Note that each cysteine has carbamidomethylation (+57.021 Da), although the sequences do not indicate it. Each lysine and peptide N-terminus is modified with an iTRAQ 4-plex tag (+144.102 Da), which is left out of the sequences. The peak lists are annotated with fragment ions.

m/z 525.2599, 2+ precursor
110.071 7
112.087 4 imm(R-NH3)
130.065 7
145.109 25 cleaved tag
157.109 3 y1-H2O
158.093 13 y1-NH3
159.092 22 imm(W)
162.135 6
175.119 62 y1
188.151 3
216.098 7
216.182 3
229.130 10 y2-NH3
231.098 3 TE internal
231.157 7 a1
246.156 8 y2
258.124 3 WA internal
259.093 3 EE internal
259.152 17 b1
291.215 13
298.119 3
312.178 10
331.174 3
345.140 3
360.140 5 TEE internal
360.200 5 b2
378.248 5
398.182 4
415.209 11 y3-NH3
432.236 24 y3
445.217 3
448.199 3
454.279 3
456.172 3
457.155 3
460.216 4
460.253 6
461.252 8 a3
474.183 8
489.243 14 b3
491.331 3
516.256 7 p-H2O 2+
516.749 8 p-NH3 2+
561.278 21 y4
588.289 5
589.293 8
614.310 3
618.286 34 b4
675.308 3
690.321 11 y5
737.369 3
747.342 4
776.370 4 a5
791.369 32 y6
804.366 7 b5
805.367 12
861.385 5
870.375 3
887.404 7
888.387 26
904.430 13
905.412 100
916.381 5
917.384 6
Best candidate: NTEEWAR
How sure: near certain, 99%
Mods: only the fixed ones
Monoisotopic mass: 1048.5060 Da
Mass error: -0.7 ppm
Share of listed intensity explained: 55%
Organism: Mus musculus
Observed mass: 1048.505 Da
Stretches of unproven order: none

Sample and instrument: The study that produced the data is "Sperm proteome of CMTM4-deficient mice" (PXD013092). Taxonomy: Mus musculus. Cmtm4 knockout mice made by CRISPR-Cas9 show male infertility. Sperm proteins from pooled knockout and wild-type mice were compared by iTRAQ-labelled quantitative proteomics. The sample: material: sperm; itraq mix: Cmtm4 knockout and wild type. Proteins were cut into peptides with trypsin. The instrument was Q Exactive.